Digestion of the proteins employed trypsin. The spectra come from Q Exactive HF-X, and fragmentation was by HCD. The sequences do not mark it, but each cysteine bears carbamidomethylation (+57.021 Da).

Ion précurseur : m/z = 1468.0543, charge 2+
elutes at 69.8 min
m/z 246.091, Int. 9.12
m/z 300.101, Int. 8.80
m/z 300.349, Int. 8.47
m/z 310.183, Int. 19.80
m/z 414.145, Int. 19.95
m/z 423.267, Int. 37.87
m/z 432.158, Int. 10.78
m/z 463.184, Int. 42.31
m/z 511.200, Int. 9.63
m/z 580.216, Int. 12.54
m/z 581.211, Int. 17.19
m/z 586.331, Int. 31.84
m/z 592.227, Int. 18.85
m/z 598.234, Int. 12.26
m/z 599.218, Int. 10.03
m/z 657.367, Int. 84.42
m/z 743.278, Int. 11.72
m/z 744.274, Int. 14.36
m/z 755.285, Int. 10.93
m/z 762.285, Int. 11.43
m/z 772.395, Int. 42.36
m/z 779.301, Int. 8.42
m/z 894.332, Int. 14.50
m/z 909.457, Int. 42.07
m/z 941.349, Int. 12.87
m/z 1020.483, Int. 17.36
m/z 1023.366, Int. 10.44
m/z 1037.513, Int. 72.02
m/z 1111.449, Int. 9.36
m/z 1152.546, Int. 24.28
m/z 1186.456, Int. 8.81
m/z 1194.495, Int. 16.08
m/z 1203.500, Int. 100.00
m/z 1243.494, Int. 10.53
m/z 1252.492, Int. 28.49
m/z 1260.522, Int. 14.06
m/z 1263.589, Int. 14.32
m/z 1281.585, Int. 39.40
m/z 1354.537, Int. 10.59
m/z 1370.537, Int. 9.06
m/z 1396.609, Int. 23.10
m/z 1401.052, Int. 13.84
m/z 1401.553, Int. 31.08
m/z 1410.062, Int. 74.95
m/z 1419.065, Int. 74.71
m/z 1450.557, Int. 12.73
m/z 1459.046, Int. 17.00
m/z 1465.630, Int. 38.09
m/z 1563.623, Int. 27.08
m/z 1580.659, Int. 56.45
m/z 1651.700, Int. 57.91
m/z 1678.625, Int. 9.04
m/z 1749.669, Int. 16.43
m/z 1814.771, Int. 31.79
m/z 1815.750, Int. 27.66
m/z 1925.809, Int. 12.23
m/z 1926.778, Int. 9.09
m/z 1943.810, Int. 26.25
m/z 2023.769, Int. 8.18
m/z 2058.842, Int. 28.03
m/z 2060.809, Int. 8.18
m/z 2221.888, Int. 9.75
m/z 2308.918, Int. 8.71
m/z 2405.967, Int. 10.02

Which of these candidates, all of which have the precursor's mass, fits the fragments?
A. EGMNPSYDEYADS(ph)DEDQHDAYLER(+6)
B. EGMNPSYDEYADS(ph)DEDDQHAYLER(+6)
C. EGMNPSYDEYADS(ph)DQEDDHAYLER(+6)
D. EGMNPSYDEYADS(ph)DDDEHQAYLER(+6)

Choice A (EGMNPSYDEYADS(ph)DEDQHDAYLER(+6)). Series b and y, matched ions: 19 for A, 17 for B, 16 for C and 15 for D.

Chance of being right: 0.99
Annotation: 310.183 = y2 | 423.267 = y3 | 586.331 = y4 | 657.367 = y5 | 772.395 = y6 | 909.457 = y7 | 1037.513 = y8 | 1152.546 = y9 | 1281.585 = y10 | 1396.609 = y11 | 1563.623 = y12 | 1678.625 = y13 | 1749.669 = y14 | 1252.492 = y20++ | 432.158 = b4 | 779.301 = b7 | 894.332 = b8 | 1023.366 = b9 | 1186.456 = b10 | 1020.483 = y8-NH3 | 1263.589 = y10-H2O | 1465.630 = y12-H3PO4 | 1580.659 = y13-H3PO4 | 1651.700 = y14-H3PO4 | 1814.771 = y15-H3PO4 | 1943.810 = y16-H3PO4 | 2023.769 = y16-H2O | 2058.842 = y17-H3PO4 | 2221.888 = y18-H3PO4 | 1111.449 = y18-H3PO4++ | 2308.918 = y19-H3PO4 | 2405.967 = y20-H3PO4 | 1203.500 = y20-H3PO4++ | 1243.494 = y20-H2O++ | 1260.522 = y21-H3PO4++ | 1354.537 = y23-H3PO4++ | 300.101 = b3-H2O | 414.145 = b4-H2O | 511.200 = b5-H2O | 598.234 = b6-H2O | 599.218 = b6-NH3 | 762.285 = b7-NH3 | 1419.065 = precursor-H3PO4++ | 1459.046 = precursor-H2O++ | 246.091 = int(MN) | 463.184 = int(PSYD) | 592.227 = int(PSYDE)